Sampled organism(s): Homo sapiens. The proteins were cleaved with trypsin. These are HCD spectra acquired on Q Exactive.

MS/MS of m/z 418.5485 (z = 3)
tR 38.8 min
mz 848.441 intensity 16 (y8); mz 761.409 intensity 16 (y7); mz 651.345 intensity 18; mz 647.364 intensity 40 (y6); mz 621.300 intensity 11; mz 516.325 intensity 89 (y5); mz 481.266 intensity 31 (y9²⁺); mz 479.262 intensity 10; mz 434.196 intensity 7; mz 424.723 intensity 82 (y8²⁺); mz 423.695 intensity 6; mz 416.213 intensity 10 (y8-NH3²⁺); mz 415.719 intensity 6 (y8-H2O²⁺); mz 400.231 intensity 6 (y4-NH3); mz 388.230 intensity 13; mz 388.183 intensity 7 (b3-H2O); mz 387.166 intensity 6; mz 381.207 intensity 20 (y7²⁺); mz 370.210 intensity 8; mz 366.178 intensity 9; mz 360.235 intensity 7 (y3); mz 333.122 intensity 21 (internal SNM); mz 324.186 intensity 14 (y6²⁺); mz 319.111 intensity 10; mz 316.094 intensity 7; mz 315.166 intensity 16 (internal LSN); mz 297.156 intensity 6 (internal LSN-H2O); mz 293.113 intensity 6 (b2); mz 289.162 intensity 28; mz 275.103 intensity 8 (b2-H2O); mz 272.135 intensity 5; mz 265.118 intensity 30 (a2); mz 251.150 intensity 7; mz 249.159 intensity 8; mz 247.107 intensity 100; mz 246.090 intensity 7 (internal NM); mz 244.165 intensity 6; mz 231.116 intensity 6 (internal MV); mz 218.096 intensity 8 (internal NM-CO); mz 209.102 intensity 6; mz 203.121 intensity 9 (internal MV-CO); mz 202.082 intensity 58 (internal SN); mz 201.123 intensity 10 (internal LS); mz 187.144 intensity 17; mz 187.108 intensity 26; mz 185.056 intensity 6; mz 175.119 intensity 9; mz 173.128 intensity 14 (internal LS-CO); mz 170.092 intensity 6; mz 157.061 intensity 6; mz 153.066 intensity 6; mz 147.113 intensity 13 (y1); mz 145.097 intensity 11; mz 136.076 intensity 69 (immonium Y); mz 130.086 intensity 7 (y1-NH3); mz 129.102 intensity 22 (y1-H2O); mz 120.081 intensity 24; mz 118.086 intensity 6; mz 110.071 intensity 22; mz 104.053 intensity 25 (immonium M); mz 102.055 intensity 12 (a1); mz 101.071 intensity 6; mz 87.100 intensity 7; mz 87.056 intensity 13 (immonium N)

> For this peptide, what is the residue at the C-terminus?
Lysine [K].

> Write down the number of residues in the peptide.
11 residues.

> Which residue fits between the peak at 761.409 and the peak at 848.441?
The gap is 87.032, which matches serine (S), residue mass 87.032.

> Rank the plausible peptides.
EYLSNMVGGRK - secure